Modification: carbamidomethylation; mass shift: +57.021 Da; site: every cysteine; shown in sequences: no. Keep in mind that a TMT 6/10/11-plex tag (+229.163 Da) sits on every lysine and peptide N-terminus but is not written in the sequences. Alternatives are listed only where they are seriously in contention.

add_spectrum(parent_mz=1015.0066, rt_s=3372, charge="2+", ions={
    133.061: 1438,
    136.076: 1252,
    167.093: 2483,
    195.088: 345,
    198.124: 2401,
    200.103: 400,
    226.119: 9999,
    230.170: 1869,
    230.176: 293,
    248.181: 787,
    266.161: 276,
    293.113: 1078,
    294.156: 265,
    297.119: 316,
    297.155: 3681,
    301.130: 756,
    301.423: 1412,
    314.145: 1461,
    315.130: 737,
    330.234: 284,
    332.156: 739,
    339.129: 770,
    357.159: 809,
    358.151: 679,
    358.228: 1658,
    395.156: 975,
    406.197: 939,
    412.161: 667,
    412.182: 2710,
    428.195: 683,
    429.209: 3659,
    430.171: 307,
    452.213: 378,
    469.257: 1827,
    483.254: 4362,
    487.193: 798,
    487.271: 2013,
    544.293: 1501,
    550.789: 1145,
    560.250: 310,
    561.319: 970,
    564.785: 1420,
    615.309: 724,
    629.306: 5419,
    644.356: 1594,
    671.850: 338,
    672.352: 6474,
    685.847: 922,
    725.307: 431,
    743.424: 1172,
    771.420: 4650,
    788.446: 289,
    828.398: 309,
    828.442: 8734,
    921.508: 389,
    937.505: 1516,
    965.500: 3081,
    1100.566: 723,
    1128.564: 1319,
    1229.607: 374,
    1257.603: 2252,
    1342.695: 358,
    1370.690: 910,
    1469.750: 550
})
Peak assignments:
y1 +N: 133.061
y3 +QA: 332.156
y4 +P: 429.209
y5 +M: 560.250
b1 +Q: 358.228
b2 +E: 487.271
b3 +G: 544.293
b4 +Q: 672.352
b5 +V: 771.420
b6 +G: 828.442
b7 +H: 965.500
b8 +Y: 1128.564
b8(2+): 564.785
b9 +E: 1257.603
b9(2+): 629.306
b10 +L: 1370.690
b10(2+): 685.847
b11 +V: 1469.750
y3-18: 314.145
y3-17: 315.130
y4-17: 412.182
b2-18: 469.257
a1: 330.234
a4: 644.356
a5: 743.424
a7: 937.505
a8: 1100.566
a9: 1229.607
a10: 1342.695
int GH-28: 167.093
int GH: 195.088
int PQ-28: 198.124
int QA: 200.103
int PQ: 226.119
int YE: 293.113
int VGH: 294.156
int PQA: 297.155
int HY: 301.130
int MPQ: 357.159
int GHY: 358.151
int YEL: 406.197
int HYE-18: 412.161
int MPQA: 428.195
int HYE: 430.171
int GHYE: 487.193
imm(Y): 136.076
tag ion: 230.170
Candidates: {"QEGQVGHYELVMPQAN": "99%"}
Chemical formula: C85[13C]4H138N23[15N]O28S
Matched intensity: 86%
Cleavages seen: 14 of 15
Species: Mus musculus
Stretches of unproven order: Q14-A15

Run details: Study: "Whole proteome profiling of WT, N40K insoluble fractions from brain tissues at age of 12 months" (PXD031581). Sample species: Mus musculus. Conditions of this sample: run type: fraction series; material: hippocampus; time: 12 months of age; extract: RIPA-insoluble fraction (8 M urea, 2% SDS); tmt mix: wild type and N40K transgenic; fraction: 30. Enzyme: trypsin. Note that the data were acquired on Q Exactive HF with HCD fragmentation.